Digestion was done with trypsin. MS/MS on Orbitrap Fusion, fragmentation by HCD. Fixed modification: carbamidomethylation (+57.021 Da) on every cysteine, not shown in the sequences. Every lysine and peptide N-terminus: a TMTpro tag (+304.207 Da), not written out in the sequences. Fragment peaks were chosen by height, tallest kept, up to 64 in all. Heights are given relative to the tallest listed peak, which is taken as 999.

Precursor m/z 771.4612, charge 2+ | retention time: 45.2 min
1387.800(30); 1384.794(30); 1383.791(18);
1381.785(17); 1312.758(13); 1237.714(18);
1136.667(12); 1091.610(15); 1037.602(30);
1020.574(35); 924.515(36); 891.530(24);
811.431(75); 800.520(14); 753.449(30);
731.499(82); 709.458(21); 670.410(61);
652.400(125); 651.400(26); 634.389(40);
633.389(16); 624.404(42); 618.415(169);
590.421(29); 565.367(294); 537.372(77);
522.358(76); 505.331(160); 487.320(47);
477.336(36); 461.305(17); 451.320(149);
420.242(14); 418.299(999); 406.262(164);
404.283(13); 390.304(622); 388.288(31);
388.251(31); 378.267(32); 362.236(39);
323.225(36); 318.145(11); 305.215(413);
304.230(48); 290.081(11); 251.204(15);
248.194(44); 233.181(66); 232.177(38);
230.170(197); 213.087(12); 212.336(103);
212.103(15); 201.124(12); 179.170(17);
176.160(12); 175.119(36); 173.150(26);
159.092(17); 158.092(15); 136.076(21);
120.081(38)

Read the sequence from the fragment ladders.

In neutral form, the 2+ precursor at m/z 771.4612 has a mass of 1540.908 Da.

y series, C-terminal residue first, counted from water plus a proton (19.018):
y1 451.320: +432.302 = K(+304.21)
y2 522.358: +71.038 = A
y3 651.400: +129.042 = E
y4 811.431: +160.031 = C(+57.02)
y5 924.515: +113.084 = L/I
y6 1037.602: +113.087 = L/I
y7 1136.667: +99.065 = V
The whole peptide (MH+) lies 405.25 above the last y ion, matching T with the terminal +304.21

The b ions, taken from the N-terminus, build up from a proton (1.007):
b1 406.262: +405.255 = T with the terminal +304.21
b2 505.331: +99.069 = V
b3 618.415: +113.084 = L/I
b4 731.499: +113.084 = L/I
b5 891.530: +160.031 = C(+57.02)
b6 1020.574: +129.044 = E
b7 1091.610: +71.036 = A
Last b ion to MH+ minus water: 432.29 = K(+304.21)

With a calculated mass of 1540.914 Da, TVLLCEAK is the matched peptide. Telling L from I takes more than these masses.

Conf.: high
Marked peaks:
305.215: tag ion
378.267: a1
406.262: b1
451.320: y1
477.336: a2
487.320: b2-H2O
505.331: b2
522.358: y2
590.421: a3
618.415: b3
633.389: y3-H2O
651.400: y3
731.499: b4
811.431: y4
891.530: b5
924.515: y5
1020.574: b6
1037.602: y6
1091.610: b7
1136.667: y7